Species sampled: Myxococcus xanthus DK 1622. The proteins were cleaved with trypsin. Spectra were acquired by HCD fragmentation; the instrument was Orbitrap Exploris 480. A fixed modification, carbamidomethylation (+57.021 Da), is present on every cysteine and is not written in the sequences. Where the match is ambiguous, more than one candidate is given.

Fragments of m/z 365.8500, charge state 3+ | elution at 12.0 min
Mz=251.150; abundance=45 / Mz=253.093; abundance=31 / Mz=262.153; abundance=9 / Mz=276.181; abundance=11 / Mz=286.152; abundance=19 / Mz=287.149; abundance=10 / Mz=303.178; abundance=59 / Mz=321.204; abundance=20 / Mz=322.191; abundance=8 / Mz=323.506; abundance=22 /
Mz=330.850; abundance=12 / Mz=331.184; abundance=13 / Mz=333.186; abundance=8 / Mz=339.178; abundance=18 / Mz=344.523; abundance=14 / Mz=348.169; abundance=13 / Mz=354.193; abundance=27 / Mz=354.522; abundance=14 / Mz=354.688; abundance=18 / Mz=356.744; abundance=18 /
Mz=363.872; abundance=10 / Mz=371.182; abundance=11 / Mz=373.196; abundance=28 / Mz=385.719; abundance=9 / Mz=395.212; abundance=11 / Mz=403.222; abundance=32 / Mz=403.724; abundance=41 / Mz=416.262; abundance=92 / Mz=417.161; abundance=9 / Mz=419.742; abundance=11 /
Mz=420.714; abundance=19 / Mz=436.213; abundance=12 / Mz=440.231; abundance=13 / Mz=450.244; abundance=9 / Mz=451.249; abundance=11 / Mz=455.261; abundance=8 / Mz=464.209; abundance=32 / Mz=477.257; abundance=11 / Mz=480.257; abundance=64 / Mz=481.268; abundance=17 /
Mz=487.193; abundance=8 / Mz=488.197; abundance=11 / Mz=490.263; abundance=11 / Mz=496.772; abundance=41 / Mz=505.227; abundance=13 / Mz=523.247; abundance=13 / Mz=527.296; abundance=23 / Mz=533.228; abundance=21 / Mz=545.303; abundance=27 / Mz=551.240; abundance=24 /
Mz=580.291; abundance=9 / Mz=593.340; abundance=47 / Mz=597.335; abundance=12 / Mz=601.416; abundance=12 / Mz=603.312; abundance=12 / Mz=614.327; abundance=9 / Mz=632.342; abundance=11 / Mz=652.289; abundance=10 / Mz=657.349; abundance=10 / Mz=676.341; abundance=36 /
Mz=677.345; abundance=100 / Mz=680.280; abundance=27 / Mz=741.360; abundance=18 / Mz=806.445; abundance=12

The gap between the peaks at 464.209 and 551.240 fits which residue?
Measured gap 87.031 versus residue mass 87.032: a match to serine (S).

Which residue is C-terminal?
Arginine, R.

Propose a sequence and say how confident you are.
- RFCSELQR | 0.99

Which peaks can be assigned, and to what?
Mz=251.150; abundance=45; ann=unassigned / Mz=253.093; abundance=31; ann=unassigned / Mz=262.153; abundance=9; ann=unassigned / Mz=276.181; abundance=11; ann=a2 / Mz=286.152; abundance=19; ann=y2-NH3 / Mz=287.149; abundance=10; ann=b2-NH3 / Mz=303.178; abundance=59; ann=y2 / Mz=321.204; abundance=20; ann=unassigned / Mz=322.191; abundance=8; ann=unassigned / Mz=323.506; abundance=22; ann=unassigned /
Mz=330.850; abundance=12; ann=unassigned / Mz=331.184; abundance=13; ann=unassigned / Mz=333.186; abundance=8; ann=unassigned / Mz=339.178; abundance=18; ann=unassigned / Mz=344.523; abundance=14; ann=unassigned / Mz=348.169; abundance=13; ann=unassigned / Mz=354.193; abundance=27; ann=unassigned / Mz=354.522; abundance=14; ann=unassigned / Mz=354.688; abundance=18; ann=unassigned / Mz=356.744; abundance=18; ann=unassigned /
Mz=363.872; abundance=10; ann=unassigned / Mz=371.182; abundance=11; ann=unassigned / Mz=373.196; abundance=28; ann=unassigned / Mz=385.719; abundance=9; ann=unassigned / Mz=395.212; abundance=11; ann=unassigned / Mz=403.222; abundance=32; ann=unassigned / Mz=403.724; abundance=41; ann=unassigned / Mz=416.262; abundance=92; ann=y3 / Mz=417.161; abundance=9; ann=unassigned / Mz=419.742; abundance=11; ann=unassigned /
Mz=420.714; abundance=19; ann=unassigned / Mz=436.213; abundance=12; ann=a3 / Mz=440.231; abundance=13; ann=unassigned / Mz=450.244; abundance=9; ann=unassigned / Mz=451.249; abundance=11; ann=unassigned / Mz=455.261; abundance=8; ann=unassigned / Mz=464.209; abundance=32; ann=b3 / Mz=477.257; abundance=11; ann=unassigned / Mz=480.257; abundance=64; ann=unassigned / Mz=481.268; abundance=17; ann=unassigned /
Mz=487.193; abundance=8; ann=unassigned / Mz=488.197; abundance=11; ann=unassigned / Mz=490.263; abundance=11; ann=unassigned / Mz=496.772; abundance=41; ann=unassigned / Mz=505.227; abundance=13; ann=unassigned / Mz=523.247; abundance=13; ann=a4 / Mz=527.296; abundance=23; ann=y4-H2O / Mz=533.228; abundance=21; ann=b4-H2O / Mz=545.303; abundance=27; ann=y4 / Mz=551.240; abundance=24; ann=b4 /
Mz=580.291; abundance=9; ann=unassigned / Mz=593.340; abundance=47; ann=unassigned / Mz=597.335; abundance=12; ann=unassigned / Mz=601.416; abundance=12; ann=unassigned / Mz=603.312; abundance=12; ann=unassigned / Mz=614.327; abundance=9; ann=y5-H2O / Mz=632.342; abundance=11; ann=y5 / Mz=652.289; abundance=10; ann=a5 / Mz=657.349; abundance=10; ann=unassigned / Mz=676.341; abundance=36; ann=unassigned /
Mz=677.345; abundance=100; ann=unassigned / Mz=680.280; abundance=27; ann=b5 / Mz=741.360; abundance=18; ann=unassigned / Mz=806.445; abundance=12; ann=unassigned

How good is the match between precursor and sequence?
Error -0.9 ppm vs. calculated m/z 365.8503.